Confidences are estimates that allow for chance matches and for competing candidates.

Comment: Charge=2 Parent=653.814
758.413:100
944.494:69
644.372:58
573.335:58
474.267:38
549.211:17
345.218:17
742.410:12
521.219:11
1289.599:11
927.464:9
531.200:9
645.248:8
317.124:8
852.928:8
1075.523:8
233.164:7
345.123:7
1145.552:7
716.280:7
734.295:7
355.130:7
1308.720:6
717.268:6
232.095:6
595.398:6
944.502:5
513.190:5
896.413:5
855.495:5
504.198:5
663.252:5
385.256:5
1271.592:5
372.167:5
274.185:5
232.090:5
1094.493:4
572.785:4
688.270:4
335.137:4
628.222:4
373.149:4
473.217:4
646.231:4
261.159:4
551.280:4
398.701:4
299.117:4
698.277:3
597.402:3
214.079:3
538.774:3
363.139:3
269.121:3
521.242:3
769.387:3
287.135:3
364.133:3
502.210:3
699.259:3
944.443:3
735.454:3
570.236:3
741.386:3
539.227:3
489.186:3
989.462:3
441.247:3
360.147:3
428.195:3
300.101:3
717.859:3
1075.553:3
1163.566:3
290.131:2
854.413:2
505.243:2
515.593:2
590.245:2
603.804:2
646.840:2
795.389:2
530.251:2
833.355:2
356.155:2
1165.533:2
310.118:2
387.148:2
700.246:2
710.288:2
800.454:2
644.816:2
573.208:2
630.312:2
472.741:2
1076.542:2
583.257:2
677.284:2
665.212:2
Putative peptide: GSSMWNAVEAVR
Reliability: 0.99
Alternatives: -
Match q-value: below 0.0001
Taxon: Caulobacter vibrioides
Precursor neutral mass: 1305.613 Da
Order not fixed by the main ion series: G1-S3, V11-R12
Ion assignments:
| m/z | ion |
|---|---|
| 274.185 | y2+ |
| 345.218 | y3+ |
| 474.267 | y4+ |
| 573.335 | y5+ |
| 644.372 | y6+ |
| 758.413 | y7+ |
| 944.494 | y8+ |
| 1075.523 | y9+ |
| 232.095 | b3+ |
| 363.139 | b4+ |
| 549.211 | b5+ |
| 663.252 | b6+ |
| 734.295 | b7+ |
| 833.355 | b8+ |
| 741.386 | y7-NH3+ |
| 927.464 | y8-NH3+ |
| 1145.552 | y10-NH3+ |
| 572.785 | y10-H2O++ |
| 214.079 | b3-H2O+ |
| 345.123 | b4-H2O+ |
| 531.200 | b5-H2O+ |
| 645.248 | b6-H2O+ |
| 646.231 | b6-NH3+ |
| 716.280 | b7-H2O+ |
| 717.268 | b7-NH3+ |
| 335.137 | a4+ |
| 521.219 | a5+ |
| 644.816 | precursor-H2O++ |
| 372.167 | int. WNA |

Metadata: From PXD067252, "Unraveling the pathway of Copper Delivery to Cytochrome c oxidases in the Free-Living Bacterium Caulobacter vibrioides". This sample is of Caulobacter vibrioides NA1000 origin. The sample: strain: NA1000; material: whole cells. Digested with trypsin. These spectra were measured on timsTOF Pro.